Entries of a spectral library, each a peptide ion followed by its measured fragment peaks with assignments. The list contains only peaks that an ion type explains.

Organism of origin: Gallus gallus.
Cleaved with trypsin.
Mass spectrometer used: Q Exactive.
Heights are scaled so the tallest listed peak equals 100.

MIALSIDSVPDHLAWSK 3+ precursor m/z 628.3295
104.053 20 imm. M
110.072 29 imm. H
147.113 11 y(1)
217.137 100 a(2)
245.132 33 b(2)
254.150 9 int. ALS-H2O
272.160 11 int. ALS
298.159 6 b(3)-H2O
316.168 15 b(3)
350.146 6 int. PDH
420.223 5 y(3)
463.228 6 int. PDHL
477.246 14 y(8)(2+)
491.262 9 y(4)
534.268 12 int. PDHLA
720.348 10 int. PDHLAW
741.404 10 y(6)
953.484 61 y(8)
1052.552 5 y(9)
1139.577 19 y(10)
1254.615 18 y(11)
P(correct): 0.99

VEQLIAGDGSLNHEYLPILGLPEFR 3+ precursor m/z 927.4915
101.071 30 imm. Q
110.071 6 imm. H
175.118 9 y(1)
201.124 19 a(2)
229.118 25 b(2)
242.150 11 int. QL
258.108 13 int. EQ
322.187 16 y(2)
353.183 8 int. EQL-H2O
355.235 6 int. QLI
357.177 74 b(3)
371.193 9 int. EQL
442.268 7 a(4)
470.261 29 b(4)
521.310 6 y(9)(2+)
531.256 8 y(4)-NH3
548.283 34 y(4)
583.346 7 b(5)
661.367 6 y(5)
718.389 39 y(6)
792.432 7 y(13)(2+)
831.473 30 y(7)
849.452 5 y(14)(2+)
944.550 7 y(8)
978.022 23 y(17)(2+)
1035.535 7 y(18)(2+)
1041.610 100 y(9)
1055.540 7 y(19)-NH3(2+)
1064.047 49 y(19)(2+)
1090.557 14 y(20)-H2O(2+)
1099.565 94 y(20)(2+)
1154.695 21 y(10)
1156.099 56 y(21)(2+)
1212.648 23 y(22)(2+)
1268.170 10 y(23)-NH3(2+)
1276.678 6 y(23)(2+)
1317.757 28 y(11)
1446.800 21 y(12)
1583.858 14 y(13)
1697.900 7 y(14)
1739.853 5 b(16)
P(correct): 0.99